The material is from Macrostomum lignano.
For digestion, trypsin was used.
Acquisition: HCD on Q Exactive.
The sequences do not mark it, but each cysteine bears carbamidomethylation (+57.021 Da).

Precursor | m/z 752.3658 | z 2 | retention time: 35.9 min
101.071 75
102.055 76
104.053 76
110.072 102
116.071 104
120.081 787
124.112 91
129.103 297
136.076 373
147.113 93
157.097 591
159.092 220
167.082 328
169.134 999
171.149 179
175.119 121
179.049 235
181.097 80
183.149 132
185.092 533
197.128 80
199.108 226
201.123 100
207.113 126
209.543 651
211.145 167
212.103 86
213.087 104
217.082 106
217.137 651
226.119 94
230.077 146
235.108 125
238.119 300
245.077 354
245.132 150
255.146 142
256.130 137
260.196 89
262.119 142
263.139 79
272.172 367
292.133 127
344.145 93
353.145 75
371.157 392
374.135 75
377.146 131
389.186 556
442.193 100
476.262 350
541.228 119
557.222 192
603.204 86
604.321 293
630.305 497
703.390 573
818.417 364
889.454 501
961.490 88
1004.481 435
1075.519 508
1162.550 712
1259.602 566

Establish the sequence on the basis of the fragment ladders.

The precursor is at m/z 752.3658, its charge is 2+, and its neutral mass is 1502.717 Da.

y series from the C-terminal end, starting value H2O + H+ (19.018):
y1 175.119: +156.101 = R
y2 272.172: +97.053 = P
y4 476.262: +204.090 = a gap that fits F + G (order open)
y5 604.321: +128.059 = Q
y6 703.390: +99.069 = V
y7 818.417: +115.027 = D
y8 889.454: +71.037 = A
y9 1004.481: +115.027 = D
y10 1075.519: +71.038 = A
y11 1162.550: +87.031 = S
y12 1259.602: +97.052 = P
Mass difference, last y ion to MH+: 244.12 = a gap that fits F + P, or L/I + M (order open)

That gives <gap 244.12>PSADADVQ<gap 204.090>PR; these steps do not settle the rest.

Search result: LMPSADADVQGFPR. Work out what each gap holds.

244.12: LM, 244.125 by calculation
204.090: GF, 204.090 by calculation
Whole peptide: calculated 1502.719 Da, measured 1502.717.

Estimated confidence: 99%
Fragment matches: immonium F (120.081), y11 (1162.550), a2 (217.137), PS-CO internal (157.097), y6 (703.390), y12 (1259.602), PS internal (185.092), y10 (1075.519), y8 (889.454), y12++ (630.305), y9 (1004.481), PSAD internal (371.157), y2 (272.172), y7 (818.417), y4 (476.262), PS-H2O internal (167.082), PSA-H2O internal (238.119), y5 (604.321), PSADAD internal (557.222), b2 (245.132), y2-NH3 (255.146), PSA internal (256.130), y1 (175.119), PSADA internal (442.193), immonium M (104.053), immonium Q (101.071)